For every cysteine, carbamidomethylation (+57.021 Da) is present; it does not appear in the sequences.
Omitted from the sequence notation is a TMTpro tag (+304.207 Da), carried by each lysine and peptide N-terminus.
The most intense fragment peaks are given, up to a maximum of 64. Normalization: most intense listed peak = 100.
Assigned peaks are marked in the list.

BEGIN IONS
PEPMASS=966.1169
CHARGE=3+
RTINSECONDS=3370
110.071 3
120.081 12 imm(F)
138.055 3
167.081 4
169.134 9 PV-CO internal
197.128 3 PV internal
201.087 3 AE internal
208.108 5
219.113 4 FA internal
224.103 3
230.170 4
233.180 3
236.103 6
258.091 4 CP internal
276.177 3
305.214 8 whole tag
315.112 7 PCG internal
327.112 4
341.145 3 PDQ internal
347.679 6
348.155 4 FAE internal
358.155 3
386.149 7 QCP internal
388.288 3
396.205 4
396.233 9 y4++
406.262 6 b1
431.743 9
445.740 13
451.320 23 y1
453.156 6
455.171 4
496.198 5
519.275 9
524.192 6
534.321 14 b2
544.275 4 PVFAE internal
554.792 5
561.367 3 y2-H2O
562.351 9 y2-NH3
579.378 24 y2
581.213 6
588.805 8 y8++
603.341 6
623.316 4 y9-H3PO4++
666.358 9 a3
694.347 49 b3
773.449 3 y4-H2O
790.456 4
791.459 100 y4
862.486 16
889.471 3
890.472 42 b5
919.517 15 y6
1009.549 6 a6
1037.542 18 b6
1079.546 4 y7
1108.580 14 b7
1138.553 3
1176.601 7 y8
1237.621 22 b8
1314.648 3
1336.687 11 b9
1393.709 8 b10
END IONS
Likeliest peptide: TQCPVFAEVGCS[+79.9663]PCGAPDQK
Est. probability: 0.99
Modifications: phosphorylation on S12 | Precursor error: +1.3 ppm | Intensity explained: 76% | From protein: Probable E3 ubiquitin-protein ligase HECTD4 (HECTD4, Q9Y4D8) | Position in protein: 584-603 | Observed mass: 2895.329 Da | Order not shown by the fragments: P4-V5, C11-S12, G15-A16, P17-D18

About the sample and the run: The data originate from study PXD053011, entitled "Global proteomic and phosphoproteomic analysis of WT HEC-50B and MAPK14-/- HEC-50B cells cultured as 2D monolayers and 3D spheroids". Sample organism: Homo sapiens. The sample: strain: HEC-50B; material: cells; time: 12 days culture; extract: phosphopeptides (Fe-NTA enrichment); mixed conditions: wild type and MAPK14 knockout, 2D monolayer and 3D spheroid; fraction: 4. Protein digestion was performed with trypsin. The instrument in this experiment was Orbitrap Exploris 480; ions were fragmented by HCD.